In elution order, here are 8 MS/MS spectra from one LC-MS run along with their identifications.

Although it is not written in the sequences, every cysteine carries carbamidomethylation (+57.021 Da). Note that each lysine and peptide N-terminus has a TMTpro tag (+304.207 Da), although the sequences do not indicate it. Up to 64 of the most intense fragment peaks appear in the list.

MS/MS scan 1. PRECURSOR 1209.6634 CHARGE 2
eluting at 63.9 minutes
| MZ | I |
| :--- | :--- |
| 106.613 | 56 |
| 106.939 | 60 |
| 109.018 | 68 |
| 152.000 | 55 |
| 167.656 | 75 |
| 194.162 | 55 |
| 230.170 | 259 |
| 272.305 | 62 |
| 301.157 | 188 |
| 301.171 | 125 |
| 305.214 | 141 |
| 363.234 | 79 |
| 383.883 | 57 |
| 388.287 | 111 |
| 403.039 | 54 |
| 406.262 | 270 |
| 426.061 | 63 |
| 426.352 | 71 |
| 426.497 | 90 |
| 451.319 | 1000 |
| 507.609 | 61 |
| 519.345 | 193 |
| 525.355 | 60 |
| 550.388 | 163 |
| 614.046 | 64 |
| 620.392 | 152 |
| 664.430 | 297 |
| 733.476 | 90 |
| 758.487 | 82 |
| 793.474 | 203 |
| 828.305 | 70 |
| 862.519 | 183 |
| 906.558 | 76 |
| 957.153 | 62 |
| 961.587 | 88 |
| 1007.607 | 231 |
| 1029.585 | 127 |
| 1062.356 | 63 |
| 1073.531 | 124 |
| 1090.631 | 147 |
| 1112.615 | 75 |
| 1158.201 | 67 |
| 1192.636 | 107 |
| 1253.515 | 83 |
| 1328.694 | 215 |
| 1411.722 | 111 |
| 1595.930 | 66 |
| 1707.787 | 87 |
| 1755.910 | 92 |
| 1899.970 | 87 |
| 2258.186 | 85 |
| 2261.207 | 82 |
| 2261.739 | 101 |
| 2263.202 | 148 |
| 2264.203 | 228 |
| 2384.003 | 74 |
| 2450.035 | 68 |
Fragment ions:
- y1, 451.319
- y3, 664.430
- b1, 406.262
- y6, 1007.607
- y9, 1328.694
- y4, 793.474
- b2, 519.345
- b5, 862.519
- y2, 550.388
- b3, 620.392
- b7, 1090.631
- tag ion, 305.214
- b10, 1411.722
- b4, 733.476
- b6, 961.587
- y14, 1899.970
- y5, 906.558
Rank 1: TITLEVEPSDTIENVK with a sodium ion in place of a proton (+21.982 Da); the site is not settled, probability 90%

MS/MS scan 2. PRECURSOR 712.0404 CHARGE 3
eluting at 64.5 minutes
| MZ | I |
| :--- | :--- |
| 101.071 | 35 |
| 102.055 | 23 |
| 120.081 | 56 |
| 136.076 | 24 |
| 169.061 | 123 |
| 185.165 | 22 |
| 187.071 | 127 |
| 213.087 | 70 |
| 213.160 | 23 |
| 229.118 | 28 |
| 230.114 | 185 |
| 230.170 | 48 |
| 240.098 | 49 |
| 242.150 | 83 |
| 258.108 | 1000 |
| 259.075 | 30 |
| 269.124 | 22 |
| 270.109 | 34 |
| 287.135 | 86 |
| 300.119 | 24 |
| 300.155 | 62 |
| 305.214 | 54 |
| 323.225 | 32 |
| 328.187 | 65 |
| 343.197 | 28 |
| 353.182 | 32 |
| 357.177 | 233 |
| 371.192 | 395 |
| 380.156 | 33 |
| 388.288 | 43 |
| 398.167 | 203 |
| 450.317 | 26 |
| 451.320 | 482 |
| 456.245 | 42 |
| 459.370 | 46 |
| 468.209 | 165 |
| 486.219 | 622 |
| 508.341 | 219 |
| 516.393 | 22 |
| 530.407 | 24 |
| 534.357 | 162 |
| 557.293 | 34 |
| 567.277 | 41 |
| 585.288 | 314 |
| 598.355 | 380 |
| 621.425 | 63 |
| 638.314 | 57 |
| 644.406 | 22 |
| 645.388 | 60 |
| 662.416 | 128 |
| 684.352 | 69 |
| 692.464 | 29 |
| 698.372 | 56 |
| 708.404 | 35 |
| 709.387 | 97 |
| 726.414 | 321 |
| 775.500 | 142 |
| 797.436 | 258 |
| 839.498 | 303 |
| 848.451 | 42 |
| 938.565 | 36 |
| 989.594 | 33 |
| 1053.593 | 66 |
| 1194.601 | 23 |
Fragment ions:
- y1, 451.320
- y5, 839.498
- y2, 508.341
- y5-CH4SO, 775.500
- y3, 621.425
- b3, 638.314
- tag ion, 305.214
- b5, 848.451
- y4, 692.464
- immonium E, 102.055
Rank 1: DMSPLSETEM[+15.9949]ALGK with an M+1 precursor, probability 98%

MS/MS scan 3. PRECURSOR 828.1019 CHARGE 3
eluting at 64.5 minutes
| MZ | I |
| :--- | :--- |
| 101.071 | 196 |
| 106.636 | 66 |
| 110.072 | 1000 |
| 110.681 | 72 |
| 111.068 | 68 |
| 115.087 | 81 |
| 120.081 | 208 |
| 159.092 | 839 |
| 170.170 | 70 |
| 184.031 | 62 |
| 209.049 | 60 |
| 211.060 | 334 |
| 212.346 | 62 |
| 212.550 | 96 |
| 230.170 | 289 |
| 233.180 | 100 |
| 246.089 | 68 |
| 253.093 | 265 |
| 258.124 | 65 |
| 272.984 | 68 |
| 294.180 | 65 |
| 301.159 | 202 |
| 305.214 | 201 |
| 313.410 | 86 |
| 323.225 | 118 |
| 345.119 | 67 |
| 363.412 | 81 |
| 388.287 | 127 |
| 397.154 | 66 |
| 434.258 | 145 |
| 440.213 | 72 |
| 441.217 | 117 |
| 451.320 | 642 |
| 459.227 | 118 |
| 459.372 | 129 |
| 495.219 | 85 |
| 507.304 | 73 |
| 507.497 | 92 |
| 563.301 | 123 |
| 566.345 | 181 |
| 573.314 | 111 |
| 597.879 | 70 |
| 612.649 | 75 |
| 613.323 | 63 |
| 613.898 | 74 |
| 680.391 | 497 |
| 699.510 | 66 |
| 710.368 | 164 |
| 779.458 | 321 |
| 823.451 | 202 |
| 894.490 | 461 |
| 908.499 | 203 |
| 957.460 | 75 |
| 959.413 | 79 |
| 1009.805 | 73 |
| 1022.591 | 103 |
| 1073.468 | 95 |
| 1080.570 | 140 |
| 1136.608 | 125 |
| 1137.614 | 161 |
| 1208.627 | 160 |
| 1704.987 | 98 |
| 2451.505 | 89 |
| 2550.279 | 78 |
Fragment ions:
- immonium H, 110.072
- immonium W, 159.092
- y1, 451.320
- y3, 680.391
- b5, 894.490
- y4, 779.458
- internal HD, 253.093
- immonium F, 120.081
- y5, 908.499
- b4, 823.451
- tag ion, 305.214
- immonium Q, 101.071
- y2, 566.345
- b3, 710.368
- y7 isotope, 1137.614
- b7, 1208.627
- b1, 434.258
- b6, 1080.570
- y7, 1136.608
- b2, 563.301
- internal HDLE, 495.219
- internal AW, 258.124
Rank 1: EEFLAWQHDLEVNDK with an M+1 precursor, probability 99%

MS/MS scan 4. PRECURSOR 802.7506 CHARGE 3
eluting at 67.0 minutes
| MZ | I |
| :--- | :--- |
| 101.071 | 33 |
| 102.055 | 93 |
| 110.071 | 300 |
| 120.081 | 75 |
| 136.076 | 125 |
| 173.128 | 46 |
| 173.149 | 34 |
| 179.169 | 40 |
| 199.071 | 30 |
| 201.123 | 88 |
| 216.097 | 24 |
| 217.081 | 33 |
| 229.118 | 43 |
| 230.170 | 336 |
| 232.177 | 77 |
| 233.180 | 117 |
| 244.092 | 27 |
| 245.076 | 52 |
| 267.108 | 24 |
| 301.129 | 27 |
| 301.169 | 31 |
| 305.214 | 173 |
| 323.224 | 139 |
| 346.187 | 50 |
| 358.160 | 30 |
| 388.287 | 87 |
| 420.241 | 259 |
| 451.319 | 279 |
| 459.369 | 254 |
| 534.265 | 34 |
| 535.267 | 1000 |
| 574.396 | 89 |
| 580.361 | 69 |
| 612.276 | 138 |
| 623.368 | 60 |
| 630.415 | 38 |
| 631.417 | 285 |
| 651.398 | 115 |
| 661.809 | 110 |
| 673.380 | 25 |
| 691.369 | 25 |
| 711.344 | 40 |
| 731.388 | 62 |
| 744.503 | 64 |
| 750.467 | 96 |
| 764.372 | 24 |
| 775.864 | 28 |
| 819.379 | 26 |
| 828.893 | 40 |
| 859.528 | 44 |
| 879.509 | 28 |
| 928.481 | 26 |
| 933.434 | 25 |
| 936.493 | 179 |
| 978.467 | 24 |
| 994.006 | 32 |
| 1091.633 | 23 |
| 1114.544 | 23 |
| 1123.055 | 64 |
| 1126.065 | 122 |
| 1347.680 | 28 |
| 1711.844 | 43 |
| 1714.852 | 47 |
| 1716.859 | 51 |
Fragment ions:
- b2, 535.267
- y1, 451.319
- b1, 420.241
- y14++, 936.493
- tag ion, 305.214
- y3, 651.398
- y4, 750.467
- immonium E, 102.055
- immonium F, 120.081
- y2, 580.361
- b4, 731.388
- y15++, 994.006
- y9, 1347.680
Rank 1: DDPVTNLNNAFEVAEK with a sodium ion in place of a proton (+21.982 Da) (unlocalised), probability 90%

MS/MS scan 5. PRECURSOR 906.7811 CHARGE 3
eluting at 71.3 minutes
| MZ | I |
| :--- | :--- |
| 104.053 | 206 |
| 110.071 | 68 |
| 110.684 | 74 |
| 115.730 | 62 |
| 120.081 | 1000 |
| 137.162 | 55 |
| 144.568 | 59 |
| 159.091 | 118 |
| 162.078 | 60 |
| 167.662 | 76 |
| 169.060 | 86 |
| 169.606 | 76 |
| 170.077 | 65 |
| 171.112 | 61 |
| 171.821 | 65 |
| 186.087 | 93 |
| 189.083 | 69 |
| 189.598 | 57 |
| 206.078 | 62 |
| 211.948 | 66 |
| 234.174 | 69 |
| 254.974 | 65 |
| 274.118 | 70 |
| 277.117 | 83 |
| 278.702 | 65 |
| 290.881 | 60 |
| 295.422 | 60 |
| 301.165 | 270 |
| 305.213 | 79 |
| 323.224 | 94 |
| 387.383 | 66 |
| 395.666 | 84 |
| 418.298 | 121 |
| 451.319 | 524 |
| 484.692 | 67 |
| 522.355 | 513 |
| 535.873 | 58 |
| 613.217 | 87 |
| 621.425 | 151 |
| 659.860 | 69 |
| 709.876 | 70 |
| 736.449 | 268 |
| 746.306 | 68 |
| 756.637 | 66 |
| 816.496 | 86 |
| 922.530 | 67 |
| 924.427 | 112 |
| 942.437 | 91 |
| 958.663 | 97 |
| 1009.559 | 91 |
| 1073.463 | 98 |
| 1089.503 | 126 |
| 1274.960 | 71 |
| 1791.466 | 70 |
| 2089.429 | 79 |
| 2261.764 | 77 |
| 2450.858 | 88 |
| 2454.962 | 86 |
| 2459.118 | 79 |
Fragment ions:
- immonium F, 120.081
- y1, 451.319
- y2, 522.355
- y4, 736.449
- y3, 621.425
- b6, 1089.503
- immonium W, 159.091
- b5-H2O, 924.427
- internal GQ, 186.087
- y6, 1009.559
- b5, 942.437
- internal FE, 277.117
- tag ion, 305.213
- internal SW, 274.118
- y5, 922.530
- internal VA, 171.112
Rank 1: EEYESFFEGQSASWDVAK with an M+1 precursor, probability 90%

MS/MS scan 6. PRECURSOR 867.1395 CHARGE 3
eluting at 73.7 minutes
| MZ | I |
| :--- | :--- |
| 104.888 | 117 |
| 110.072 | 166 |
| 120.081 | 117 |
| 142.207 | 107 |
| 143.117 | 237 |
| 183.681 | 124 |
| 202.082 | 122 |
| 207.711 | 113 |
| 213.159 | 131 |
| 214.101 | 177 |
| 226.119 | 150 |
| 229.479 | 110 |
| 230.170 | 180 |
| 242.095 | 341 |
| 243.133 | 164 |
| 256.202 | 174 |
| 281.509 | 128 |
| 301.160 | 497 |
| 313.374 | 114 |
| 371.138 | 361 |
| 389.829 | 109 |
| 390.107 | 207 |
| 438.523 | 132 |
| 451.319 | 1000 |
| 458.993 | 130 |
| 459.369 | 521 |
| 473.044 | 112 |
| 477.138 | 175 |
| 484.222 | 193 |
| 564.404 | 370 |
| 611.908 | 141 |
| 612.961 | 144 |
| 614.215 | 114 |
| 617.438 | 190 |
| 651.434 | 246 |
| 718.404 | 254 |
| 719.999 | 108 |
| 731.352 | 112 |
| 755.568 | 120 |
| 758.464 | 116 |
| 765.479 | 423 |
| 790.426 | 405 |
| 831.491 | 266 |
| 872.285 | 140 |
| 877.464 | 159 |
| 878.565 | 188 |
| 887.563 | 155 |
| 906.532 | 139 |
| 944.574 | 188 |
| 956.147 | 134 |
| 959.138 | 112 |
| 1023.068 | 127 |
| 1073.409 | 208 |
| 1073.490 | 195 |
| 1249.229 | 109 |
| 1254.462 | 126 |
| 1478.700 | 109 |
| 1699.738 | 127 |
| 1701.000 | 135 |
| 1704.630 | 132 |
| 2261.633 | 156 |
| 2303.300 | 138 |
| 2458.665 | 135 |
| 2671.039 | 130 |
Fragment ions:
- y1, 451.319
- y4, 765.479
- b4, 790.426
- y2, 564.404
- y3, 651.434
- internal CDN, 390.107
- y5, 878.565
- internal SCDN, 477.138
- b5, 877.464
- b10, 1478.700
Rank 1: EENISCDNLVLEINSLK with an M+1 precursor, probability 99%

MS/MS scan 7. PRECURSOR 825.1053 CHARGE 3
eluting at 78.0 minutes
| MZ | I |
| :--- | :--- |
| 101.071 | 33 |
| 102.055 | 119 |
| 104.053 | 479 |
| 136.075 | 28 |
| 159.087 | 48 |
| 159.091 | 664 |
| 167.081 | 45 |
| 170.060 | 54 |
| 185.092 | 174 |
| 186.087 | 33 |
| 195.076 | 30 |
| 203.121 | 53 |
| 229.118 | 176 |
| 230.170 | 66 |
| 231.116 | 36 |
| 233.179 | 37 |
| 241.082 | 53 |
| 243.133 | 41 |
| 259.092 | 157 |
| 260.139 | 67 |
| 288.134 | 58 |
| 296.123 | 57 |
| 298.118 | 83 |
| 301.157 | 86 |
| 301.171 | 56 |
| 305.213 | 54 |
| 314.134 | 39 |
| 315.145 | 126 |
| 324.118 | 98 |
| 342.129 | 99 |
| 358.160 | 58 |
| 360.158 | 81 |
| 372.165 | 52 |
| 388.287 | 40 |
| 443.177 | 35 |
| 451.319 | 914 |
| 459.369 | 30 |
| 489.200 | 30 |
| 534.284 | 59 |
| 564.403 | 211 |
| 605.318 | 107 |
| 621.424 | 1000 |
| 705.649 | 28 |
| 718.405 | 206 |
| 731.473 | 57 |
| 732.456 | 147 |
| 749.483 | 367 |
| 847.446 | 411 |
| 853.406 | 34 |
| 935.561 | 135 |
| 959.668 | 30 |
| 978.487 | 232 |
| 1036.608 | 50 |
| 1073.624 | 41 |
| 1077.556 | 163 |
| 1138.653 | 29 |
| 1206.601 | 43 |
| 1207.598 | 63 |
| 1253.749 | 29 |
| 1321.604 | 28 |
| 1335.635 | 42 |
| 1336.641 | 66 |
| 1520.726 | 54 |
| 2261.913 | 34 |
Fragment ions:
- y3, 621.424
- y1, 451.319
- immonium W, 159.091
- immonium M, 104.053
- b5, 847.446
- y4, 749.483
- b6, 978.487
- y2, 564.403
- b4, 718.405
- internal VE, 229.118
- b7, 1077.556
- internal EE, 259.092
- y4-NH3, 732.456
- y5, 935.561
- internal WQ, 315.145
- immonium E, 102.055
- b3, 605.318
- internal EMV, 360.158
- internal TW-CO, 260.139
- b9 isotope, 1336.641
- b8 isotope, 1207.598
- b2, 534.284
- internal VEE, 358.160
- internal TW, 288.134
- y4-H2O, 731.473
- tag ion, 305.213
- internal MV-CO, 203.121
- internal EE-H2O, 241.082
- internal WQG, 372.165
- y6, 1036.608
- b8, 1206.601
- b9, 1335.635
- internal LE, 243.133
- internal MV, 231.116
- immonium Q, 101.071
- internal QG, 186.087
- internal EMVE, 489.200
Rank 1: NDALEMVEETTWQGLK with an M+1 precursor, probability 99%

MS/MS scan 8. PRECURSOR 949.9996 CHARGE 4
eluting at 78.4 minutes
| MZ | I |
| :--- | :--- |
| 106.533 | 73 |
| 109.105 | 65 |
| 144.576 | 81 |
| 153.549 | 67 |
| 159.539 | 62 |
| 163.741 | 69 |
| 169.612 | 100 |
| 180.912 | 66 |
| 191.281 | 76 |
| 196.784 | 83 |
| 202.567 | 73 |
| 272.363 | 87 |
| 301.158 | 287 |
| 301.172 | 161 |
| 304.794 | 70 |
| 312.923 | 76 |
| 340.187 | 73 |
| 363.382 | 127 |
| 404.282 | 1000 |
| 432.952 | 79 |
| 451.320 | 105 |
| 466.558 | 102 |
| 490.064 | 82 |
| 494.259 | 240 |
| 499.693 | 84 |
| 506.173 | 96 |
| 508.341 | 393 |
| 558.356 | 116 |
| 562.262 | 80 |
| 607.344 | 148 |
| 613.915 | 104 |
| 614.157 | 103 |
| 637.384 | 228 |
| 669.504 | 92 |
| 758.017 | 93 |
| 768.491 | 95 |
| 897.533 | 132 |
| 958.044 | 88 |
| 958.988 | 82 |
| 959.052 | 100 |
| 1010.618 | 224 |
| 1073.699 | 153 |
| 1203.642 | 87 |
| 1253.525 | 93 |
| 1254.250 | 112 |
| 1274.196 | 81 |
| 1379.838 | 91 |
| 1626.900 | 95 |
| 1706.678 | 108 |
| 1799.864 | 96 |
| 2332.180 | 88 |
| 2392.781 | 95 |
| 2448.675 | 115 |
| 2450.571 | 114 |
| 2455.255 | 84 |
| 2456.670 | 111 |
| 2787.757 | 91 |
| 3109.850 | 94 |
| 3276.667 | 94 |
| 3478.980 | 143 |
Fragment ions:
- b1, 404.282
- y2, 508.341
- internal PGPLE, 494.259
- y3, 637.384
- b7, 1010.618
- internal PGPLEI, 607.344
- b6, 897.533
- b3, 558.356
- y1, 451.320
- b5, 768.491
- internal PLE, 340.187
Rank 1: VPGPLEIPSGMEDAGPGADIIGVN[+0.9840]GQGPNLEGK with an M+2 precursor, probability 85%

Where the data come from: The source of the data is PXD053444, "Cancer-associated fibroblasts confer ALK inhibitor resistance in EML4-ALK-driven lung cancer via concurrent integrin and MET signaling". The sample originates from Homo sapiens. Experimental condition: run type: fraction series; extract: whole proteome (no phospho-enrichment); tmt channels: vehicle (DMSO) or ALK inhibitor (AL1), monoculture or coculture with fibroblasts, 4 replicates each; fraction: 11. Enzymatic digestion was performed using trypsin. Acquisition: HCD on Q Exactive.